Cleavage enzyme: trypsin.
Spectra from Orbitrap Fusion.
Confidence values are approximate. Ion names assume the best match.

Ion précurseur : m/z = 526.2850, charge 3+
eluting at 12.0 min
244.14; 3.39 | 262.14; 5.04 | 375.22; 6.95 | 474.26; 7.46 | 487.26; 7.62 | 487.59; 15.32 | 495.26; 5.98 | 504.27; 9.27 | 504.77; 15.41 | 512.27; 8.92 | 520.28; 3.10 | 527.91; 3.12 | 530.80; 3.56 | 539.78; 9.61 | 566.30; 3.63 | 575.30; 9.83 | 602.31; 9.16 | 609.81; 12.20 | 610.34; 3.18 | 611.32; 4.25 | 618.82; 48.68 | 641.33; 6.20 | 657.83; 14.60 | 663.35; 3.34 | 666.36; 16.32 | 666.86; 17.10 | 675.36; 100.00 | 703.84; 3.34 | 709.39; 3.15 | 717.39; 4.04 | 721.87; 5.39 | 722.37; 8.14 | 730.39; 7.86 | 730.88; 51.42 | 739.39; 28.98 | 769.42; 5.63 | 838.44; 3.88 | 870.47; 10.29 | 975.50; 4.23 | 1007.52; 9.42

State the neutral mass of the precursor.
1575.833 Da = 3 × (m/z − 1.00728).

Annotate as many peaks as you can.
375.22: y3 +LDK
641.33: y5 +EH
769.42: y6 +K
870.47: y7 +T
1007.52: y8 +H
504.27: y8^2
539.78: y9^2 +A
575.30: y10^2 +A
618.82: y11^2 +S
675.36: y12^2 +L
739.39: y13^2 +Q
566.30: y10-H2O^2
609.81: y11-H2O^2
666.36: y12-H2O^2
730.88: y13-NH3^2
520.28: precursor-H2O^3
666.86: y12-H2O^2+i

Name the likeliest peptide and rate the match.
VQLSAAHTKEHLDK
Estimated confidence: 99%

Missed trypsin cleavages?
The count is 1, after K9.

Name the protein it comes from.
2-amino-3-ketobutyrate coenzyme A ligase (kbl, A0A246GEH1, Flavobacterium columnare), residues 368 to 381.

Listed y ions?
y3, y5, y6, y7, y8, y9, y10, y11, y12 and y13.

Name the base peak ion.
For m/z 675.36, the assignment is y12^2: the last 12 residues (LSAAHTKEHLDK), charge 2+.